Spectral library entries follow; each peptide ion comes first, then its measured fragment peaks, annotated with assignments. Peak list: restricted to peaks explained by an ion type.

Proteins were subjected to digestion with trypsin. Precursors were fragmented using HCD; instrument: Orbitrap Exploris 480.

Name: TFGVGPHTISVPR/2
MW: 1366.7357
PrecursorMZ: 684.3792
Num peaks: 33
110.072 16 immonium H
120.082 9 immonium F
175.120 11 y1
221.130 50 a2
235.120 8 internal-PH
249.125 24 b2
255.147 13 y2-NH3
272.174 26 y2
306.147 51 b3
371.241 8 y3
396.232 11 y7-H2O++
405.234 17 y7++
444.755 9 y8-H2O++
453.762 22 y8++
458.274 21 y4
473.269 9 y9-H2O++
482.275 59 y9++
531.813 28 y10++
551.312 8 y11-H2O++
560.321 83 y11++
571.365 24 y5
633.853 25 y12++
672.410 38 y6
675.375 40 p-H2O++
678.344 26 b7-H2O
809.465 17 y7
906.522 51 y8
910.477 8 b9
963.544 100 y9
979.497 7 b10-H2O
1078.569 11 b11-H2O
1096.582 7 b11
1119.631 42 y11
Conf.: 0.99

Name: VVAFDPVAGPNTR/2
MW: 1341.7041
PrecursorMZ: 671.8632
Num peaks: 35
120.082 3 immonium F
143.119 1 internal-VA-CO
169.135 3 internal-PV-CO
171.115 3 internal-VA
171.150 36 a2
175.120 2 y1
191.119 5 internal-AF-CO
197.129 2 internal-PV
199.145 38 b2
219.114 4 internal-AF
263.106 3 internal-FD
268.167 2 internal-PVA
270.183 22 b3
312.158 1 internal-DPV
334.141 11 internal-AFD
389.256 4 a4
406.227 16 y8++
417.252 2 b4
433.210 4 internal-VAFD
463.741 2 y9++
487.264 5 y4
514.267 1 b5-H2O
527.261 1 y5-NH3
532.278 5 b5
544.286 18 y5
615.324 19 y6
629.331 1 b6
714.391 5 y7
794.427 2 y8-NH3
811.447 100 y8
909.453 1 y9-NH3
926.474 29 y9
1073.545 17 y10
1144.580 30 y11
1243.640 1 y12
Conf.: 0.99

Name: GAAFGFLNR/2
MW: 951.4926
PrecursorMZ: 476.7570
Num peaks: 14
101.071 20 a2
120.081 61 immonium F
129.067 31 b2
175.119 19 y1
200.103 22 b3
272.137 5 y2-NH3
289.165 8 y2
375.203 7 internal-FLN
385.222 5 y3-NH3
402.247 12 y3
549.317 14 y4
606.339 100 y5
753.406 40 y6
824.446 14 y7
Conf.: 0.99

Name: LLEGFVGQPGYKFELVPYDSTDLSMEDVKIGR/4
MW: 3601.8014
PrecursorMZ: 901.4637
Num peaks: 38
120.082 14 immonium F
136.077 7 immonium Y
171.114 5 internal-IG
175.120 5 y1
199.182 55 a2
227.177 23 b2
232.143 8 y2
334.142 10 internal-EGF
345.229 7 y3
356.222 5 b3
376.153 11 internal-PYD
433.210 6 internal-EGFV
447.231 5 internal-LEGF
473.324 5 y4
572.389 12 y5
609.298 16 y16+++
783.386 13 y14++
816.464 12 y7
844.461 7 b8
864.911 6 y15++
904.447 8 y16-H2O++
904.930 8 y16-NH3++
913.441 100 y16++
920.460 9 y24+++
920.798 17 y24+++ M+1
947.508 14 y8
962.972 7 y17++
982.155 10 y26+++
1015.193 10 y27+++
1034.537 28 y9
1083.217 6 y29+++
1120.568 8 b20++
1147.616 12 y10
1262.638 11 y11
1363.690 5 y12
1565.765 7 y14
1566.777 8 y14 M+1
1825.890 11 y16
Conf.: 0.99